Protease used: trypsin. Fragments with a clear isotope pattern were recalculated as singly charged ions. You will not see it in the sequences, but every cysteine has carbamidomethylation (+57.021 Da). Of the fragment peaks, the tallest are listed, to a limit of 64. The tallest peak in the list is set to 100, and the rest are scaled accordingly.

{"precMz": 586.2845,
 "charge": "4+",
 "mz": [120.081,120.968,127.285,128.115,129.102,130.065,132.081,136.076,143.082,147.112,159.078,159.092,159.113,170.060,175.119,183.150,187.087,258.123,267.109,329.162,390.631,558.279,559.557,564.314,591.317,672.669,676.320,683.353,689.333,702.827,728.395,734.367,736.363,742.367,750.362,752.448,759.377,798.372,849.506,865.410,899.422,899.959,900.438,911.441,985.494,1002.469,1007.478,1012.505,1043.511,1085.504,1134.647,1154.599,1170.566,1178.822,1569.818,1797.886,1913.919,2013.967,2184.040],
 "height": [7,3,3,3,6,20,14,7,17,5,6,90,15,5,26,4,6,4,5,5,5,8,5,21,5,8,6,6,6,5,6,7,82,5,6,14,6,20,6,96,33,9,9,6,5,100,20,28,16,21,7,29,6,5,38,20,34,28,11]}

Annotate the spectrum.
175.119 y1 +R, 564.314 y4 +FLE, 736.363 y6 +GD, 865.410 y7 +E, 1002.469 y8 +H, 558.279 y9(2+) +I, 750.362 y13(2+), 1797.886 y16 +AAR, 2013.967 y18 +TD, 1007.478 y18(2+), 143.082 b2 +AA, 329.162 b3 +W, 159.078 internal-AS, 258.123 internal-AW, 267.109 internal-HE, 120.081 Imm-F, 159.092 Imm-W

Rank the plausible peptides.
AAWTDAARPASEIHEGDFLER
Assignment confidence: 0.99
Close rivals: n/a

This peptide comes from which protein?
protein-tyrosine-phosphatase (LOC113498538, A0A7E5W1I4, Trichoplusia ni), residues 398 to 418.

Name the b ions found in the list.
b2 and b3.

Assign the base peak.
What appears at m/z 1002.469 is y8, namely the last 8 residues (HEGDFLER), charge 1+.

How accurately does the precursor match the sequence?
The deviation from the calculated m/z of 586.2845 is +0.1 ppm.